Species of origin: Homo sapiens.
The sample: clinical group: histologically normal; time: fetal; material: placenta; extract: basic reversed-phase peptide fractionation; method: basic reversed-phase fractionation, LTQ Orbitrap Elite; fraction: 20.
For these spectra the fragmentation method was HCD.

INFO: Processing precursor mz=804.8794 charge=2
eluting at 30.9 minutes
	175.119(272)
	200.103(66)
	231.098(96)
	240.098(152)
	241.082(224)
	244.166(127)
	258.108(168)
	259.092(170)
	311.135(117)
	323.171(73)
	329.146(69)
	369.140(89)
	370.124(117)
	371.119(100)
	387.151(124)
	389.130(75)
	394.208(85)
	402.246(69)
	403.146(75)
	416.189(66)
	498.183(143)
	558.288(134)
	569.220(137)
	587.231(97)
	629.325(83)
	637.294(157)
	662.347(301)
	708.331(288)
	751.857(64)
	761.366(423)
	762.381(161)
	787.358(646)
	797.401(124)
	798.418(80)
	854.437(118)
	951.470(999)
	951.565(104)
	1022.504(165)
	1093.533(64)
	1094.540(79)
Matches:
  EQEQ(deam)AAPGPAAGGEAPK | very strong
Calculated mass: 1607.7427 Da; Intensity explained: 29%; Bond coverage: 7 of 16; Protein: Brain acid soluble protein 1 (BASP1, P80723)
Marked peaks: [(244.166, "y2"), (558.288, "y6"), (629.325, "y7"), (854.437, "y10"), (258.108, "b2"), (387.151, "b3"), (587.231, "b5"), (240.098, "b2-H2O"), (241.082, "b2-NH3"), (369.140, "b3-H2O"), (370.124, "b3-NH3"), (498.183, "b4-H2O"), (569.220, "b5-H2O"), (200.103, "internal-AAG"), (323.171, "internal-APGP"), (394.208, "internal-PGPAA")]